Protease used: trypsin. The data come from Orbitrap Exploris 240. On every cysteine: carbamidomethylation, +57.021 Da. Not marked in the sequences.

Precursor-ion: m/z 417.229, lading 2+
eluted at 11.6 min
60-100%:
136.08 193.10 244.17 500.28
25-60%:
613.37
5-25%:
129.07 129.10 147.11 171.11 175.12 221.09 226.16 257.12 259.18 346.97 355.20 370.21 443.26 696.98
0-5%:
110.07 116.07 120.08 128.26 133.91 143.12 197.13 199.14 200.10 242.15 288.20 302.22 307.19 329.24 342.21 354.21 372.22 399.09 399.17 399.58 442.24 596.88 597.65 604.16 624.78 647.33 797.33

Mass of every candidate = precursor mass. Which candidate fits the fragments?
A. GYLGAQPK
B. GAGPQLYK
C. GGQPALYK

Candidate A.

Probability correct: 99%
Peak labels: 147.11 = y1+, 244.17 = y2+, 372.22 = y3+, 443.26 = y4+, 500.28 = y5+, 613.37 = y6+, 307.19 = y6++, 221.09 = b2+, 129.10 = y1-H2O+, 226.16 = y2-H2O+, 354.21 = y3-H2O+, 355.20 = y3-NH3+, 193.10 = a2+, 129.07 = internal-GA, 143.12 = internal-LG-CO, 171.11 = internal-LG, 200.10 = internal-AQ, 242.15 = internal-LGA, 257.12 = internal-GAQ, 370.21 = internal-LGAQ, 136.08 = Y immonium